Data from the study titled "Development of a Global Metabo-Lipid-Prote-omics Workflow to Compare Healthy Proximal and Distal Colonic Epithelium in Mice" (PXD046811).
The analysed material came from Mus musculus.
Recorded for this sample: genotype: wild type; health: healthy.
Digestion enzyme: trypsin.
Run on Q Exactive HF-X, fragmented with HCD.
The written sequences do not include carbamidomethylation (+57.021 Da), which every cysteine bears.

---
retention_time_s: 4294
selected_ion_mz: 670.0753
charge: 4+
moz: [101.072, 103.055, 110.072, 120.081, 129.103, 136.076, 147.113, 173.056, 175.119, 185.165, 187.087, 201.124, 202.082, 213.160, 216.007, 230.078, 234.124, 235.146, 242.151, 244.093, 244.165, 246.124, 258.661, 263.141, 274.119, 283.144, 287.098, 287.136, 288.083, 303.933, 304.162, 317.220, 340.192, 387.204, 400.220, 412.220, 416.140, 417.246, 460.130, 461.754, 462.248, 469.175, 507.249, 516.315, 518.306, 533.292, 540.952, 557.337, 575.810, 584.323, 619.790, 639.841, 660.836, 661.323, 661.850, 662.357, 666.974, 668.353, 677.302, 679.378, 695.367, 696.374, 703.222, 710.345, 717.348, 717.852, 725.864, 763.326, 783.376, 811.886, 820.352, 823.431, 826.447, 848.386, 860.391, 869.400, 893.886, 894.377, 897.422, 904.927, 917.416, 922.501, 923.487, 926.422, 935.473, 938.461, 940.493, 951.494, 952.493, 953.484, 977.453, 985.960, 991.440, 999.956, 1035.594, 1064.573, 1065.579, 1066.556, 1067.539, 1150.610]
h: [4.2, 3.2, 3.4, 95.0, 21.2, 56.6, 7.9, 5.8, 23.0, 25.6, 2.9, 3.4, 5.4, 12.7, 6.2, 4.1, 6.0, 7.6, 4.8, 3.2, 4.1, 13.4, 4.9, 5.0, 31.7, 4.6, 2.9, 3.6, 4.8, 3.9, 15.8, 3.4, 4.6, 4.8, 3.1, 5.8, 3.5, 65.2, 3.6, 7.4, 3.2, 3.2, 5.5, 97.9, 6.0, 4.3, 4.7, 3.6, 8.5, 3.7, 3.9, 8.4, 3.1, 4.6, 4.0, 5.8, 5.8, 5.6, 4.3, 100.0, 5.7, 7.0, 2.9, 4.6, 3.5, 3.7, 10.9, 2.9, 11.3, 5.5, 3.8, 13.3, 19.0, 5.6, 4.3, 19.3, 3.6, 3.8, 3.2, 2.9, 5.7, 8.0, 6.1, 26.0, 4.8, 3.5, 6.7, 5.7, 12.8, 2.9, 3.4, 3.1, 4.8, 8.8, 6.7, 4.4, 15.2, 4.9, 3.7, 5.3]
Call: IVKTDEHVIDQGDDGDNFYVIER (prob. 0.99)
Modified residues: none
Chemical formula: C116H177N31O42
Theoretical neutral mass: 2676.2667 Da
Mass error: +2.0 ppm
Matched intensity: 72%
Bond coverage: 17 of 22
Protein match: cAMP-dependent protein kinase type II-alpha regulatory subunit (Prkar2a, P12367)
Protein's organism: Mus musculus
Peak labels:
101.072  Q immonium
110.072  H immonium
120.081  F immonium
136.076  Y immonium
173.056  int GD
175.119  y1
185.165  a2
202.082  int DN-CO
213.160  b2
230.078  int DN
235.146  int YV-CO
244.093  int DQ
258.661  y4^2
263.141  int YV
287.098  int GDN
287.136  y2-NH3
288.083  int GDD
304.162  y2
340.192  y5^2
400.220  y3-NH3
412.220  b7^2
416.140  int DQGD
417.246  y3
461.754  b8^2
516.315  y4
575.810  b10^2
639.841  b11^2
662.357  y5-NH3
666.974  b18^3
668.353  b12^2
679.378  y5
717.348  b13-NH3^2
717.852  b13-NH3^2 iso1
725.864  b13^2
783.376  b14^2
811.886  b15^2
823.431  b7
826.447  y6
860.391  b16-H2O^2
869.400  b16^2
917.416  b17-H2O^2
922.501  b8
926.422  b17^2
940.493  y7
991.440  b18-NH3^2
999.956  b18^2
1035.594  b9
1150.610  b10
Likely also present: SWLQQSYQAVK (2+, m/z 669.35): y1 147.113, b2 274.119, y3 317.220, b3 387.204, y8 951.494, y9 1064.573